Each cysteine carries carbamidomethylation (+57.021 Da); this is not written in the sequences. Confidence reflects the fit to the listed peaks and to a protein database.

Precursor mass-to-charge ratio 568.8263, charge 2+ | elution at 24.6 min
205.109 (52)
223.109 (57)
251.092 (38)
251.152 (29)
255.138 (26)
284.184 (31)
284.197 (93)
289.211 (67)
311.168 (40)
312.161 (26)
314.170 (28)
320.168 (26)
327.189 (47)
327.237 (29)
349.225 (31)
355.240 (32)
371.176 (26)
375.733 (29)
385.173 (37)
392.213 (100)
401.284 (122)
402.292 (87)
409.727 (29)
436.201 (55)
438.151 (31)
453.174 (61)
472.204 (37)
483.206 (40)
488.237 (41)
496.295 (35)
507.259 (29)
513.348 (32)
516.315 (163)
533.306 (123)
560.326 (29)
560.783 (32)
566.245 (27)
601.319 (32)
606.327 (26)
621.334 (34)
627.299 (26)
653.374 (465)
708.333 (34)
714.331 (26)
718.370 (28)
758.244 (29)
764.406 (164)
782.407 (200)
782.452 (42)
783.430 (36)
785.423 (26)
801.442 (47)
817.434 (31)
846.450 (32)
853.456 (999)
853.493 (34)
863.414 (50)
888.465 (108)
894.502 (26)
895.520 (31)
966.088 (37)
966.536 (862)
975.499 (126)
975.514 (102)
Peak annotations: 401.28 y3 | 516.32 y4 | 653.37 y5 | 327.19 y5++ | 782.41 y6 | 853.46 y7 | 966.54 y8 | 533.31 y9++ | 284.20 b3 | 355.24 b4 | 621.33 b6 | 311.17 b6++ | 764.41 y6-H2O | 327.24 a4 | 314.17 int. IAE | 453.17 int. AEHD
Leading candidate: AVIAEHDILR
Certainty: firm
PTMs: none
Error: +2.7 ppm
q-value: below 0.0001
Order not fixed by the main ion series: I8-R10
Probable co-eluting peptide: YSSSLLDEPK (2+), giving 488.24 y4 | 601.32 y5 | 888.47 y8 | 975.50 y9

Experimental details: Sampled organism(s): Brucella abortus. Recorded for this sample: material: cell lysate; extract: Strep-tag affinity pull-down of MpcA (MagStrep XT beads). Digestion protease: trypsin. MS instrument: timsTOF Pro.